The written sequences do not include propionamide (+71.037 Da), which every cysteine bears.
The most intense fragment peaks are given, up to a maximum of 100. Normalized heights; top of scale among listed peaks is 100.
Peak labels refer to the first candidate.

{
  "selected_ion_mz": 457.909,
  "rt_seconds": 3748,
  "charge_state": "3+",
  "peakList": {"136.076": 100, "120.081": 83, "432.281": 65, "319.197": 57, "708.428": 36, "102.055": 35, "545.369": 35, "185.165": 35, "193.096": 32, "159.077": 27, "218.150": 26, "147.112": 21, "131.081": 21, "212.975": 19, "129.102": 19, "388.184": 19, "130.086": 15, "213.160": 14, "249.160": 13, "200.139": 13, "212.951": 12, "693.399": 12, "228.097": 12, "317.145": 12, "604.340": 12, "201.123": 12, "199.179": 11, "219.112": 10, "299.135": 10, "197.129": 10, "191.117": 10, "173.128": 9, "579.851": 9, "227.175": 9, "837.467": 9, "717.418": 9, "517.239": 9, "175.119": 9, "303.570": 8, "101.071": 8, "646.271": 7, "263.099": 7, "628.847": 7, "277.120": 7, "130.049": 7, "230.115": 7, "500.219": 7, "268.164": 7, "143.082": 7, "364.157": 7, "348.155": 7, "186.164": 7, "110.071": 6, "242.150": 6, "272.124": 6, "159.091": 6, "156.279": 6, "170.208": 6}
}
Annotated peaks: 102.055 (imm. E), 120.081 (imm. F), 129.102 (y1-18), 130.086 (y1-17), 131.081 (a2), 136.076 (imm. Y), 143.082 (internal-AA), 147.112 (y1), 159.077 (b2), 191.117 (internal-AF-28), 199.179 (internal-II-28), 200.139 (y2-18), 201.123 (y2-17), 218.150 (y2), 219.112 (internal-AF), 227.175 (internal-II), 228.097 (b3-18), 230.115 (internal-SAA), 277.120 (internal-FE), 299.135 (b4-18), 317.145 (b4), 319.197 (y3), 348.155 (internal-AFE), 388.184 (b5), 432.281 (y4), 517.239 (b6-18), 545.369 (y5), 708.428 (y6), 837.467 (y7)
Matches: {"ASSAAFEYIITAK": 0.99}
Modified residues: none
Molecular formula: C63H98N14O20
Share of listed intensity explained: 70%
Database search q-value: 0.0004
Measured neutral mass: 1370.705 Da
Specificity: one end was not made by the enzyme
Residues whose order the peaks leave open: A1-S2, S3-A4

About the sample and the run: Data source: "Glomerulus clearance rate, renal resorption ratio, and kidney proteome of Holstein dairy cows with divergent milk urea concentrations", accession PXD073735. Source organism: Bos taurus. The study asks why Holstein dairy cows with high milk urea concentrations have lower renal clearance of urea, uric acid and creatinine. It compares renal clearance and the kidney cortex and medulla proteome of 9 high-milk-urea cows with 9 low-milk-urea cows kept on the same diet. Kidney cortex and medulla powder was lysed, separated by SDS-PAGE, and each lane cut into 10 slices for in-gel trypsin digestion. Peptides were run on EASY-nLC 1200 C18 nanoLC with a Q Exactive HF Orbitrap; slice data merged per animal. Sample conditions: strain: German Holstein; material: kidney cortex and medulla; medium: total mixed ration, 15% crude protein. Proteolysis was carried out with trypsin. The peptides were measured on Q Exactive HF.